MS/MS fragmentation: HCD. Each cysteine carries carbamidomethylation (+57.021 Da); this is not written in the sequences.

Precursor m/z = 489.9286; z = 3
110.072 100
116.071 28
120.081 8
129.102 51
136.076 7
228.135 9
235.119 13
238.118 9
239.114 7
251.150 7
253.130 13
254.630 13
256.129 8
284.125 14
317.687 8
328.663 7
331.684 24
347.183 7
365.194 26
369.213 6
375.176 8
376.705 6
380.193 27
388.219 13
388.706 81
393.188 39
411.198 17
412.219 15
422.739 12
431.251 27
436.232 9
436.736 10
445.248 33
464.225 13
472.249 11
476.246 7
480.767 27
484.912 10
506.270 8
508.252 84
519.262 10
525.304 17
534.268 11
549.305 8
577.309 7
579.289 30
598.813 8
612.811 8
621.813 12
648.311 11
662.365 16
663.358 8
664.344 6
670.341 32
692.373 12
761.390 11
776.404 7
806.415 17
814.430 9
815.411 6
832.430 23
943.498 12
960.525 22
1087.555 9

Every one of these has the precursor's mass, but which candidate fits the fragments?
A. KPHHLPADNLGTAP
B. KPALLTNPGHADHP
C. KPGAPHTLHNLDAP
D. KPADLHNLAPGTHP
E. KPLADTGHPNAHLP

D = KPADLHNLAPGTHP. Looking at matched b and y ions, we get 3 for A, 4 for B, 3 for C, 19 for D and 5 for E.

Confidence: 99%
Interpreted peaks:
110.072 imm. H
116.071 y1
228.135 internal NL
235.119 y2-18
238.118 internal PGT-18
239.114 internal TH
251.150 internal LH
253.130 y2
254.630 y5(2+)
256.129 internal PGT
284.125 internal PAD
331.684 b6(2+)
365.194 internal LHN
380.193 b7-17(2+)
388.706 b7(2+)
393.188 y4-18
411.198 y4
412.219 b4
436.232 internal HNLA
436.736 b8-17(2+)
445.248 b8(2+)
480.767 b9(2+)
508.252 y5
525.304 b5
534.268 internal PADLH
579.289 y6
612.811 y12-18(2+)
621.813 y12(2+)
648.311 internal PADLHN
662.365 b6
670.341 y13(2+)
692.373 y7
776.404 b7
806.415 y8
943.498 b9-17
960.525 b9